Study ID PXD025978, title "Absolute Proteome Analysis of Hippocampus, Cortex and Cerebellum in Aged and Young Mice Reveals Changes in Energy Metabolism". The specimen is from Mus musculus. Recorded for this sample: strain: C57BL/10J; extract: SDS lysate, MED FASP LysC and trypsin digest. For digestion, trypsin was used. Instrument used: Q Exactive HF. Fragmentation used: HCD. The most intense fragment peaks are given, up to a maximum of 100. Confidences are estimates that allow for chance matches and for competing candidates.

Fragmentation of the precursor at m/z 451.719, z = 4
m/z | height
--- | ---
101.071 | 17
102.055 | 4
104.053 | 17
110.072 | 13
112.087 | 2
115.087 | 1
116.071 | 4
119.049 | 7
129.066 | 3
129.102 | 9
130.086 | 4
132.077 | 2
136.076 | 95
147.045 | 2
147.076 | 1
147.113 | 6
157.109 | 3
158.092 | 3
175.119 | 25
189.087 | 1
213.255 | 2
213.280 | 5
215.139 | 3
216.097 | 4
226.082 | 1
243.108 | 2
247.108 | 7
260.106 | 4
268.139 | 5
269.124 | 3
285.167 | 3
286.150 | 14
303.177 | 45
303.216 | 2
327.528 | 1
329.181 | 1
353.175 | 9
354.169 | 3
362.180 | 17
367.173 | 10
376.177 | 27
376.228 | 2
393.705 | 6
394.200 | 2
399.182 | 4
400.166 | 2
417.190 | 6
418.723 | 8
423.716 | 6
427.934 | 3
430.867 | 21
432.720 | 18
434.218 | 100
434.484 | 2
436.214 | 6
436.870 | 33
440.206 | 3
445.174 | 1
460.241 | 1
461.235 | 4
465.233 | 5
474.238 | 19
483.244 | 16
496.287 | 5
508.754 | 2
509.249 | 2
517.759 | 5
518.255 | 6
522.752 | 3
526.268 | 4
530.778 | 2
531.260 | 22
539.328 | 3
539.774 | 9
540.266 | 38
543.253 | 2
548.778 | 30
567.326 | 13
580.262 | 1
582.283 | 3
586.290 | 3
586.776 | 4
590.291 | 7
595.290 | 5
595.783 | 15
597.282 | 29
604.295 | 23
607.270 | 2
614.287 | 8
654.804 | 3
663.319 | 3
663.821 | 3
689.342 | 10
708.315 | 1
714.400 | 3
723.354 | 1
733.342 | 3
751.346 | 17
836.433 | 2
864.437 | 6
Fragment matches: y1 +R 175.119, y2 +Q 303.177, y3 +M 434.218, y4 +Y 597.282, b4 543.253, b5 +A 614.287, b6 +H 751.346, b6++ 376.177, b7 +L 864.437, b7++ 432.720, b8++ +T 483.244, b9++ +N 540.266, b10++ +Q 604.295, y1-H2O 157.109, y1-NH3 158.092, y2-H2O 285.167, y2-NH3 286.150, y3-NH3 417.190, y5-NH3 708.315, y8-H2O++ 518.255, b6-H2O 733.342, b6-H2O++ 367.173, b7-H2O++ 423.716, b8-H2O++ 474.238, b9-H2O++ 531.260, b10-H2O++ 595.290, a1 102.055, a5 586.290, a6 723.354, a7 836.433, LT internal 215.139, TN internal 216.097, NQ internal 243.108, MQ internal 260.106, LTN internal 329.181, imm. Q 101.071, imm. M 104.053, imm. H 110.072, imm. R-NH3 112.087, imm. Y 136.076
Rank 1: EERQAHLTNQYMQR [99%]
Mods: none
Chemical formula: C74H118N26O25S
Calculated mass: 1802.8482 Da
Bonds covered: 10 of 13
Species: Mus musculus
Precursor neutral mass: 1802.847 Da